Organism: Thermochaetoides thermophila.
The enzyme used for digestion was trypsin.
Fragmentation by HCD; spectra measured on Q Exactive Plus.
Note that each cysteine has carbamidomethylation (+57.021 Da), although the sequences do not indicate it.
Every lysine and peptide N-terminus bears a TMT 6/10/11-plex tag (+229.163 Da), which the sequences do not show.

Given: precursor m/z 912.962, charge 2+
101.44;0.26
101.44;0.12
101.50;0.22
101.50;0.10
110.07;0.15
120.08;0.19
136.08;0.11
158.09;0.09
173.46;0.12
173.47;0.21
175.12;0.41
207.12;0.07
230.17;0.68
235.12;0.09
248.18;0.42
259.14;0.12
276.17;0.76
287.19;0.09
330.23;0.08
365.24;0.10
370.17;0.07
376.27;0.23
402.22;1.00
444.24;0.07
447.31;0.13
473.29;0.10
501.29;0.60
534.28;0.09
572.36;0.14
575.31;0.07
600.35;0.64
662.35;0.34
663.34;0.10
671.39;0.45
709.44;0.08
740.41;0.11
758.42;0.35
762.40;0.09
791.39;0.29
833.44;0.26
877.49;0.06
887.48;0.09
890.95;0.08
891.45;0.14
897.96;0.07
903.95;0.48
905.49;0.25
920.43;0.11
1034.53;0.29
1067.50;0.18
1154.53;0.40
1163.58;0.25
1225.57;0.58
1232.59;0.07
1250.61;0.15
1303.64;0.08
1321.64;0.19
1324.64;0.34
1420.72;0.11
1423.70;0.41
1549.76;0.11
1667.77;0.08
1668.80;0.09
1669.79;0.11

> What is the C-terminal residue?
That is arginine (R).

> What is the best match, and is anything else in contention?
GDVVASFEESAVETR (confident, 99%)

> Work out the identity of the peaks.
120.08 imm. F
158.09 y1-NH3
175.12 y1
230.17 tag ion
259.14 y2-NH3
276.17 y2
287.19 b1
402.22 b2
473.29 a3
501.29 b3
572.36 a4
575.31 y5
600.35 b4
662.35 y6
671.39 b5
740.41 b6-H2O
758.42 b6
791.39 y7
877.49 a7
887.48 b7-H2O
903.95 prec-H2O++
905.49 b7
920.43 y8
1034.53 b8
1067.50 y9
1154.53 y10
1163.58 b9
1225.57 y11
1232.59 b10-H2O
1250.61 b10
1303.64 b11-H2O
1321.64 b11
1324.64 y12
1420.72 b12
1423.70 y13
1549.76 b13

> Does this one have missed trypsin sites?
Zero.